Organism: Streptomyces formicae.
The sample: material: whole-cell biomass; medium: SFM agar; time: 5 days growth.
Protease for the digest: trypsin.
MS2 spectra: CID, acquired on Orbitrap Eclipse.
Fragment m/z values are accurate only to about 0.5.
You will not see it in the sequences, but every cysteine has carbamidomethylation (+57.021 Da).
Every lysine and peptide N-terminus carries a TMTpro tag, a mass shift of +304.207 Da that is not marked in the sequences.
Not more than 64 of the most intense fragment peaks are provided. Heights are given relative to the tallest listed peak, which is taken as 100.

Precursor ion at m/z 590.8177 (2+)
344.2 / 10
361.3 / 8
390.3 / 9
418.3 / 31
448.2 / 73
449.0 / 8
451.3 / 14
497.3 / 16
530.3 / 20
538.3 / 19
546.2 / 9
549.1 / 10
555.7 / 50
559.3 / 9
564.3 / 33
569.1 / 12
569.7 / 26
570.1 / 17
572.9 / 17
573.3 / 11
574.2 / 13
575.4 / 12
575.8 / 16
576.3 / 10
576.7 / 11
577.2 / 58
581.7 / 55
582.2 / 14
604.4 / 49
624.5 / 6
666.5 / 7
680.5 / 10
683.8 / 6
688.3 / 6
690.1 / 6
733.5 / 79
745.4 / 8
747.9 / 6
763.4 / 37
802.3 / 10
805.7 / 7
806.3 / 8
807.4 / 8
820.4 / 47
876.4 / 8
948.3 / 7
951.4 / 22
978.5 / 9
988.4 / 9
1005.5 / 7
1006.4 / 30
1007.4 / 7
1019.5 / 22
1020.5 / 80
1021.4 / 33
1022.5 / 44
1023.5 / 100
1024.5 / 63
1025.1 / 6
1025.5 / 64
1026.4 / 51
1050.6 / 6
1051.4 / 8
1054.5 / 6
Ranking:
- LGEESWR (prob. 0.98)
PTMs: only the fixed ones
Elemental formula: C46[13C]7H82N12[15N]2O16
Calculated mass: 1179.6209 Da
Share of listed intensity explained: 35%
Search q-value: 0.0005
Organism: Streptomyces formicae
Observed mass: 1179.621 Da
Fragment annotation: 361.3 is y2, 390.3 is a1, 418.3 is b1, 448.2 is y3, 577.2 is y4, 581.7 is precursor-H2O^2, 604.4 is b3, 688.3 is y5-H2O, 733.5 is b4, 745.4 is y6-H2O, 763.4 is y6, 802.3 is b5-H2O, 820.4 is b5, 988.4 is b6-H2O, 1006.4 is b6, 1007.4 is b6 isotope